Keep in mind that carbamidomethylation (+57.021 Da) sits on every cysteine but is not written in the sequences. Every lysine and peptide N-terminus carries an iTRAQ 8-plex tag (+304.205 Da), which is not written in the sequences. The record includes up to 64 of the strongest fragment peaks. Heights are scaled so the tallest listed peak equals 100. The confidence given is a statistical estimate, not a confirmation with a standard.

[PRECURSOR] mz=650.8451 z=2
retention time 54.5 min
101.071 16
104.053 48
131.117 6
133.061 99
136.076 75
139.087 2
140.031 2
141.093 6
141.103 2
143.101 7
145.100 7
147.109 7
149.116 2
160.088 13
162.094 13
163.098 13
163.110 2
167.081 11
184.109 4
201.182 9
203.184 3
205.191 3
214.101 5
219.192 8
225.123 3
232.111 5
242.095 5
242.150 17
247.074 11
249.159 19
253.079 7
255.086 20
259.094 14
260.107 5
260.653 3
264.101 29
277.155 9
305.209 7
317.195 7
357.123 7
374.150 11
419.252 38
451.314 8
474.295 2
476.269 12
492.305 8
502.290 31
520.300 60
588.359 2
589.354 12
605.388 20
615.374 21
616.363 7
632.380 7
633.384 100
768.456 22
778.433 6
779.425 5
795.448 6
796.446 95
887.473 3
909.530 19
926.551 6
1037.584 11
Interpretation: NTLYLQMN
Confidence: 0.99
Modifications: only the fixed ones; Formula: C50[13C]7H93N14[15N]O17S; Calculated mass: 1299.6800 Da; Error: -3.3 ppm; Backbone bonds with an ion: 7 of 7; Observed mass: 1299.676 Da; Termini: one end was not made by the enzyme
Peak identities:
y1	133.061
y2	264.101
b1	419.252
b2	520.300
b3	633.384
b4	796.446
b5	909.530
b6	1037.584
y2-NH3	247.074
y3-H2O	374.150
b2-H2O	502.290
b3-H2O	615.374
b3-NH3	616.363
b4-H2O	778.433
b4-NH3	779.425
a2	492.305
a3	605.388
a4	768.456
int. QM-CO	232.111
int. LQ	242.150
int. LY-CO	249.159
int. QM	260.107
int. LY	277.155
Q immonium	101.071
M immonium	104.053
Y immonium	136.076
intact tag	305.209

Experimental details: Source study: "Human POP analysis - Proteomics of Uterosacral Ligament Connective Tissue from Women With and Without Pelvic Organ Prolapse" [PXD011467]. The biological source of the sample is Homo sapiens. The study looks for proteins that differ in uterosacral ligament connective tissue between women with pelvic organ prolapse and control women. Tissue from four prolapse patients and four controls was labelled with iTRAQ, and the labelled samples were pooled and analysed together; candidates were checked by western blot. Experimental condition: material: uterosacral ligament connective tissue. Cleaved with trypsin. The data come from Q Exactive.